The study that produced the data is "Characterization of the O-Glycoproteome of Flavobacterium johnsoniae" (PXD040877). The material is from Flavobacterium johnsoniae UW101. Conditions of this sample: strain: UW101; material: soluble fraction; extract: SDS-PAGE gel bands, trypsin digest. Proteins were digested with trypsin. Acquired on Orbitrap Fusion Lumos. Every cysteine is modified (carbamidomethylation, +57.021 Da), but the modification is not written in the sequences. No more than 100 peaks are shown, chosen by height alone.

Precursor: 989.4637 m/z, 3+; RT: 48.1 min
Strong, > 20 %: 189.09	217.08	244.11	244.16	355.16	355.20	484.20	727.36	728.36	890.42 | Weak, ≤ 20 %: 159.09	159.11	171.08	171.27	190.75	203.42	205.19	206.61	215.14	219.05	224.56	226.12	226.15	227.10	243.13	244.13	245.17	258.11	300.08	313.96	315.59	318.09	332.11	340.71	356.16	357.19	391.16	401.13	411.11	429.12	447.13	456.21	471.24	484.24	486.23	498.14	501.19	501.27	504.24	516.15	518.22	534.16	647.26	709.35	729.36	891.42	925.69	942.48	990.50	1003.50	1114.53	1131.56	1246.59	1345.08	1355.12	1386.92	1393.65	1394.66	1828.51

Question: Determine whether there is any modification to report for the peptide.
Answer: No, none.

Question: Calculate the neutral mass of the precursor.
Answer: Computed: 2965.369 Da. Method: (m/z − 1.00728) × 3.

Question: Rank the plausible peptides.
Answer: SEDDSVGWLEIDKVFDQLYPEQEPK [0.99]

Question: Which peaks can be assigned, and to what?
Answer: 727.36 = y6, 244.16 = y2, 484.20 = PEQE internal, 189.09 = a2, 728.36 = y6 M+1, 890.42 = y7, 355.20 = y3-H2O, 244.11 = GW internal, 355.16 = PEQ internal, 217.08 = b2, 1393.65 = y11, 1394.66 = y11 M+1, 501.27 = y4, 300.08 = DDS-H2O internal, 447.13 = b4, 243.13 = LE internal, 244.13 = DK internal, 1003.50 = y8, 332.11 = b3, 891.42 = y7 M+1, 159.09 = W immonium, 227.10 = PE internal, 516.15 = b5-H2O, 258.11 = EQ internal, 1131.56 = y9, 1114.53 = y9-NH3, 486.23 = GWLE internal, 729.36 = y6 M+2, 357.19 = GWL internal, 391.16 = FDQ internal, 318.09 = DDS internal, 1246.59 = y10, 709.35 = y6-H2O, 429.12 = b4-H2O, 471.24 = LEID internal, 534.16 = b5, 484.24 = y4-NH3, 518.22 = YPEQ internal, 356.16 = PEQ internal M+1, 245.17 = y2 M+1, 504.24 = FDQL internal, 226.15 = y2-H2O, 215.14 = LE-CO internal

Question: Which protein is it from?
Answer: Suppressor of fused-like domain-containing protein (Fjoh_4684, A5FAT2), residues 11 to 35.

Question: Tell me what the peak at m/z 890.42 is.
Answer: Ion: y7. m/z: 890.42. Corresponds to the last 7 residues (YPEQEPK), charge 1+.

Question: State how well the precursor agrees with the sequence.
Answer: Expected m/z 989.4696; deviation -5.9 ppm.

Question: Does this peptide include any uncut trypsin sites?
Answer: n = 1; after K13.